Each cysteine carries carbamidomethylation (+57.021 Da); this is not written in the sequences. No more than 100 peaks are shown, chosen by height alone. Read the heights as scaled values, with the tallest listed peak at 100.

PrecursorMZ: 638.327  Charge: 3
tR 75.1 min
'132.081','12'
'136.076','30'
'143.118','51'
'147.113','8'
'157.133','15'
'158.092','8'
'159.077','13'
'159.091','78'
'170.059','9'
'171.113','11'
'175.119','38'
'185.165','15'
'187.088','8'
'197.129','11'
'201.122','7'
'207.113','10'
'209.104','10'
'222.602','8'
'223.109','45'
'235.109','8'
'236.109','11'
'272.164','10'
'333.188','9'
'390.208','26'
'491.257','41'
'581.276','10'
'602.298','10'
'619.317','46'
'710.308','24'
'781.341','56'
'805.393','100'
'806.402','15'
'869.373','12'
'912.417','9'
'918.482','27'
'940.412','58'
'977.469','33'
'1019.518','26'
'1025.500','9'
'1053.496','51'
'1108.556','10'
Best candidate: AHGSLDEALTLWQTGSAR
Assignment confidence: fairly confident
Formula: C82H129N25O28
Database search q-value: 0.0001
Neutral mass: 1911.959 Da
Identified fragments:
- y1, 175.119
- y3, 333.188
- y4, 390.208
- y5, 491.257
- y6, 619.317
- y7, 805.393
- y8, 918.482
- y9, 1019.518
- b2, 209.104
- b6, 581.276
- b7, 710.308
- b8, 781.341
- b11, 1108.556
- y1-17, 158.092
- y6-17, 602.298
- b10-18, 977.469
- int(TG), 159.077
- int(SL), 201.122
- imm(W), 159.091
- y7 iso1, 806.402

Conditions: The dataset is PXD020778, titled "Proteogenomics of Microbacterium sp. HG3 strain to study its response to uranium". This sample is of Microbacterium sp. origin. Sample conditions: strain: HG3. Proteins were digested with trypsin. Data acquired on Q Exactive HF.